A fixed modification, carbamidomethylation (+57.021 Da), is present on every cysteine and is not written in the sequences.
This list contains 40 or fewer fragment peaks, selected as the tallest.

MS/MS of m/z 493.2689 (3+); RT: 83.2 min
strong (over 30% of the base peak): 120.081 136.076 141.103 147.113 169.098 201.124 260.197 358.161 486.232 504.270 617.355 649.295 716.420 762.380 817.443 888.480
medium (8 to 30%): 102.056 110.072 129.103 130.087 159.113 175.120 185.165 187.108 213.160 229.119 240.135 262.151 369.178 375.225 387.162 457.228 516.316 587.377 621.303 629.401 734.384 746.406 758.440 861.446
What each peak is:
  147.11 y1
  260.20 y2
  375.23 y3
  504.27 y4
  617.36 y5
  716.42 y6
  387.16 b3
  486.23 b4
  649.30 b5
  762.38 b6
  861.45 b7
  129.10 y1-H2O
  130.09 y1-NH3
  621.30 a5
  734.38 a6
  185.17 int LV-CO
  201.12 int DL-CO
  213.16 int LV
  229.12 int DL
  358.16 int IED
  457.23 int VIED
  102.06 imm E
  136.08 imm Y
Candidate: DRDVYLVIEDLK
ID confidence: confident, 99%
Modifications: none
Chemical formula: C66H108N16O22
Monoisotopic mass: 1476.7824 Da
Precursor error: +1.7 ppm
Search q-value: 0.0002
Species: Homo sapiens

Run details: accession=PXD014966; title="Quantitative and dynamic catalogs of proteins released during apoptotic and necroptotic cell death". Organism(s): Homo sapiens. Conditions of this sample: time: 7 h; method: label-free. The protein sample was treated with trypsin for digestion. The peptide ions were fragmented by HCD.